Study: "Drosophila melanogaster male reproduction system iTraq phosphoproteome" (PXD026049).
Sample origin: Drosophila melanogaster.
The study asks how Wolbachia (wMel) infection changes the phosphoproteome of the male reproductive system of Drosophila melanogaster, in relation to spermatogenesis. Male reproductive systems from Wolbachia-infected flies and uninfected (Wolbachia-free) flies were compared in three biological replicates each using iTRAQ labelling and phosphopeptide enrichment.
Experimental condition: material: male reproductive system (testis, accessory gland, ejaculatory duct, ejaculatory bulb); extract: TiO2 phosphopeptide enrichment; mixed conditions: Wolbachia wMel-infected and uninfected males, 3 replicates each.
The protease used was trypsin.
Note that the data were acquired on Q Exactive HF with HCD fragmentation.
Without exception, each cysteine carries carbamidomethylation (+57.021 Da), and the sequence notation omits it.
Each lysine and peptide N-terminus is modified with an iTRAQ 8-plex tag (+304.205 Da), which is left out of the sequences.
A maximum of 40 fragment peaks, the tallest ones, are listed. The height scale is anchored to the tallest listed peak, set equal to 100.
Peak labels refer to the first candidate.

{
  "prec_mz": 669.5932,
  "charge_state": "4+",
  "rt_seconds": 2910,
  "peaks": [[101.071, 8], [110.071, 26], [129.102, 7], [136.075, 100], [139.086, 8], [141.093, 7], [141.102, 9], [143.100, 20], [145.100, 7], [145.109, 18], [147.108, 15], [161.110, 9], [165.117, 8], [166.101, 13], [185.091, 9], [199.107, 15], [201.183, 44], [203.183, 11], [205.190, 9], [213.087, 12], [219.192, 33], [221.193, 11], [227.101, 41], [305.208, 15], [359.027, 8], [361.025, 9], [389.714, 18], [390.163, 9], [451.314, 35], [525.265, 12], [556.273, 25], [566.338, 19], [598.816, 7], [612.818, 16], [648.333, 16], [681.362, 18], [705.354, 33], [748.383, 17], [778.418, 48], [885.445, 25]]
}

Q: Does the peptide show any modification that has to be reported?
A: No, nothing to report.

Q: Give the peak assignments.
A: y1 = 451.31, y2 = 566.34, y3 = 681.36, y4 = 778.42, y4^2+ = 389.71, b4 = 748.38, b5 = 885.45, b7^2+ = 556.27, b8^2+ = 612.82, b9^2+ = 648.33, b10^2+ = 705.35, int PD-CO = 185.09, int PE-CO = 199.11, int PD = 213.09, int PE = 227.10, int PEY = 390.16, int PEIAN = 525.27, imm(H) = 110.07, imm(Y) = 136.08, whole tag = 305.21

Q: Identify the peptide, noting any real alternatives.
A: GAWEHPEIANPEYVPDDK (prob. 0.99)

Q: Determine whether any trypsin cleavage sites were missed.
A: No missed cleavages.

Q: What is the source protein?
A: Calreticulin (Calr, P29413), residues 287 to 304.